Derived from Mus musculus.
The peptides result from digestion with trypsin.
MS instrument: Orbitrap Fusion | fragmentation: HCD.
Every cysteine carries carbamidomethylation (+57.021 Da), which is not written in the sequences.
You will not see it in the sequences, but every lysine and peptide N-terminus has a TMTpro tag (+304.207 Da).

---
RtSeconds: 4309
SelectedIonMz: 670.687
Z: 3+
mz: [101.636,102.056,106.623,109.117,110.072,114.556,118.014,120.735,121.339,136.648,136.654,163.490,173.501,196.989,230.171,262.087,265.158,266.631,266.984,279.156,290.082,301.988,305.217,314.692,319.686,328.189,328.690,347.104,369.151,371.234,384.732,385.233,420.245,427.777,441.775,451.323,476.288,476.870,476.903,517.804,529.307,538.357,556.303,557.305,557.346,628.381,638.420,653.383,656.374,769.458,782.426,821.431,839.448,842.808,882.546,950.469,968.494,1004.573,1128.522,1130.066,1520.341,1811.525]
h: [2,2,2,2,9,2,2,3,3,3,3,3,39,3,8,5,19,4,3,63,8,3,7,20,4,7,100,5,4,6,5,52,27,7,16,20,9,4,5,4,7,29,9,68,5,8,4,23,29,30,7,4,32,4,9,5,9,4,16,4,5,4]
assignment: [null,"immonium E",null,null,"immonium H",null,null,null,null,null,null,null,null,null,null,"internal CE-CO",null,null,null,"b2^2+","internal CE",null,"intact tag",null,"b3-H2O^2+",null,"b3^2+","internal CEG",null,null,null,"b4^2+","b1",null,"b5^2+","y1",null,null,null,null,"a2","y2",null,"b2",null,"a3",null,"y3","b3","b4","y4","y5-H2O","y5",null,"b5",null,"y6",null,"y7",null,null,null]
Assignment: DHVLLCEGEDSK
Estimated confidence: near certain
Also possible: none in contention
Elemental formula: C73[13C]14H142N18[15N]4O29S
Calculated monoisotopic mass: 2009.0385 Da
Backbone bonds with an ion: 11 of 11
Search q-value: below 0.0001